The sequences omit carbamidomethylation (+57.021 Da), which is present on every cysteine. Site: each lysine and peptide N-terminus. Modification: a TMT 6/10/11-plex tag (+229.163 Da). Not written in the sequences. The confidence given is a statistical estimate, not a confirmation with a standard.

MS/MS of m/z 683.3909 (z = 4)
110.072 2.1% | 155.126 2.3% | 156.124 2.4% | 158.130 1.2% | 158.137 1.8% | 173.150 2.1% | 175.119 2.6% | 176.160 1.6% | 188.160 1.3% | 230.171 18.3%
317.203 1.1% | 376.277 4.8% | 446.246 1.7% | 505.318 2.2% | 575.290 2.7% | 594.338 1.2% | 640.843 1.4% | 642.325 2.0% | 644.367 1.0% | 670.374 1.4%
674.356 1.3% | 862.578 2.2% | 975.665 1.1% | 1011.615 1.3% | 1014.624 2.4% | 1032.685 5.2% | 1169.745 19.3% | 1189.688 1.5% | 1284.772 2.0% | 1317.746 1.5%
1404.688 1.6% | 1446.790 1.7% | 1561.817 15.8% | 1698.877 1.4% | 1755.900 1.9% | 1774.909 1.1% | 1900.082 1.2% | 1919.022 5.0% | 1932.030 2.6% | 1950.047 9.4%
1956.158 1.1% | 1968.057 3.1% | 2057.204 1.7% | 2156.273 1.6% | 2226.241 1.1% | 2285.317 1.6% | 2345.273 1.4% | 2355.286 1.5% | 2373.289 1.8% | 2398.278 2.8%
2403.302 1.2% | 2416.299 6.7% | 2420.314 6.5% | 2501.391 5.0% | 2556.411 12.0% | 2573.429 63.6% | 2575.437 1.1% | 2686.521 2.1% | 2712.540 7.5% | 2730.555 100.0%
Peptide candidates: {"SEEVTGKQEDHGIKEK": "confident"}
Mods: only the fixed ones
Calculated monoisotopic mass: 2729.5371 Da
Error: -1.0 ppm
Measured neutral mass: 2729.534 Da
Ions assigned: 110.07 Imm-H, 230.17 whole tag, 317.20 b1, 376.28 y1, 446.25 b2, 505.32 y2, 575.29 b3, 674.36 b4, 862.58 y3, 975.67 y4, 1032.69 y5, 1169.75 y6, 1189.69 b7, 1284.77 y7, 1317.75 b8, 1446.79 b9, 1561.82 b10, 1698.88 b11, 1755.90 b12, 1956.16 y11, 2057.20 y12, 2156.27 y13, 2226.24 b14, 2285.32 y14, 2355.29 b15, 2730.56 parent

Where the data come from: This sample is of Homo sapiens origin. Protease used: trypsin. Instrument: Q Exactive HF-X. Multiply charged fragments may be listed at their singly charged m/z, since the data were charge-deconvoluted.